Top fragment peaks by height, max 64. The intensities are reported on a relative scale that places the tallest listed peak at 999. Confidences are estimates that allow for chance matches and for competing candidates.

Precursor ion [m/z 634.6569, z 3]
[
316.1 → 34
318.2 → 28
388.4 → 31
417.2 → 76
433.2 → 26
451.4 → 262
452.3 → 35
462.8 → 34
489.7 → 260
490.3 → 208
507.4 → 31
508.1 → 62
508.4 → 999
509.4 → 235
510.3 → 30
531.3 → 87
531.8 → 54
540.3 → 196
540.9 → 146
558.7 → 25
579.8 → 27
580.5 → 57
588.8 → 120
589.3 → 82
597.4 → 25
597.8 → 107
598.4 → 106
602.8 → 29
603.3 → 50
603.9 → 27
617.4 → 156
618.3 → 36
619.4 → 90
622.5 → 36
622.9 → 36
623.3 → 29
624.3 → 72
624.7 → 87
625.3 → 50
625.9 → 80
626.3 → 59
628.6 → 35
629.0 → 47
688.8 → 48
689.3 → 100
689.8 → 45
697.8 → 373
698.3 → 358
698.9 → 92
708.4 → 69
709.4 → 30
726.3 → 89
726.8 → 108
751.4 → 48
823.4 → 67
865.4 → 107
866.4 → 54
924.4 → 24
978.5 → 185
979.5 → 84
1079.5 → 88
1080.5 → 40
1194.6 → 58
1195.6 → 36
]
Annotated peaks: y1+ = 451.4, y1+ 13C = 452.3, y6++ = 462.8, b6++ = 489.7, b2+ = 507.4, y2+ = 508.4, y2+ 13C = 509.4, b7-H2O++ = 531.3, b7++ = 540.3, b8-H2O++ = 588.8, b8++ = 597.8, y3-H2O+ = 619.4, b3+ = 622.5, b9-H2O++ = 624.3, b10++ = 697.8, y4+ = 708.4, y4+ 13C = 709.4, b11++ = 726.3, b4+ = 751.4, y5+ = 823.4, b5+ = 865.4, b5+ 13C = 866.4, y6+ = 924.4, b6+ = 978.5, b6+ 13C = 979.5, b7+ = 1079.5, b7+ 13C = 1080.5, b8+ = 1194.6, b8+ 13C = 1195.6
Sequence: [TMTpro]-DSDENLTDAEGK[TMTpro], very high
Elemental formula: C66[13C]14H130N16[15N]4O32
Mass error: -1.2 ppm
Intensity explained: 61%
Bond coverage: 9 of 11
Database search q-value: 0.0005
Protein match: Cell division cycle-associated protein 2 (CDCA2, Q69YH5)
Location: 209-220
Residues whose order the peaks leave open: D1-S2, A9-E10

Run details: The sample is from Homo sapiens. Experimental condition: strain: Ramos; material: cells; extract: streptavidin enrichment of probe-labelled proteins (protein-directed ABPP); method: TMT multiplex, MS3, Orbitrap; multiplexed conditions: DMSO or competitors FWG-1A, FWG-1B, FWG-2A, FWG-2B (50 µM, 3 h) followed by alkyne probes FWG-3A, FWG-3B, FWG-4A, FWG-4B (10 µM, 1 h); fraction: 02. Protein cleavage by trypsin. Fragmented using CID. Fragment m/z values are accurate only to about 0.5.